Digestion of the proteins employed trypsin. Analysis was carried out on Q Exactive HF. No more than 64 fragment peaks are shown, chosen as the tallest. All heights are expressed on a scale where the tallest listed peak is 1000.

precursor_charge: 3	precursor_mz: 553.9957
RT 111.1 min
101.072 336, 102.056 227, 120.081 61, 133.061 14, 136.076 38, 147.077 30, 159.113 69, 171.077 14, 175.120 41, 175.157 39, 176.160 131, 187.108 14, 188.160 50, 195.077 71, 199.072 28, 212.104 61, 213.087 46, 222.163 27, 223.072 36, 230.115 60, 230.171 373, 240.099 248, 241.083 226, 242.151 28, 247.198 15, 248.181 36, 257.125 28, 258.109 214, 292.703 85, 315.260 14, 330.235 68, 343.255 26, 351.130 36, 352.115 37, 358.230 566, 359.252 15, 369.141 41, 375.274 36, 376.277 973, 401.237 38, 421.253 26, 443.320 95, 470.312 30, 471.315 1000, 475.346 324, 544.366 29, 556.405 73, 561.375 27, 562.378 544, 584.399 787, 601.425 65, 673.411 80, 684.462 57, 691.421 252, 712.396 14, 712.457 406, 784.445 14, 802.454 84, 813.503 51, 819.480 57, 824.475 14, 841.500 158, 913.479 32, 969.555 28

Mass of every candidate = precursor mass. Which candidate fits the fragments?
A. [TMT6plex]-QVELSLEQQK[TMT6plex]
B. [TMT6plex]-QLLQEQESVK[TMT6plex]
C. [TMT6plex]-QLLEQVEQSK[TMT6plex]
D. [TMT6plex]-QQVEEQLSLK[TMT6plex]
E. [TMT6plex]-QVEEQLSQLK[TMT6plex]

The answer is [TMT6plex]-QLLQEQESVK[TMT6plex], option B. Matching b and y ions: 2 for A, 11 for B, 6 for C, 2 for D and 2 for E.

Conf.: 0.99
Ion assignments: {"376.28": "y1", "475.35": "y2", "562.38": "y3", "691.42": "y4", "819.48": "y5", "358.23": "b1", "471.32": "b2", "584.40": "b3", "712.46": "b4", "841.50": "b5", "969.56": "b6", "359.25": "y1-17", "544.37": "y3-18", "673.41": "y4-18", "802.45": "y5-17", "401.24": "y5-18(2+)", "824.48": "b5-17", "330.24": "a1", "443.32": "a2", "556.41": "a3", "684.46": "a4", "813.50": "a5", "159.11": "internal-SV-28", "187.11": "internal-SV", "230.12": "internal-QE-28", "240.10": "internal-QE-18", "242.15": "internal-LQ", "258.11": "internal-QE", "101.07": "Imm-Q", "102.06": "Imm-E", "230.17": "whole tag"}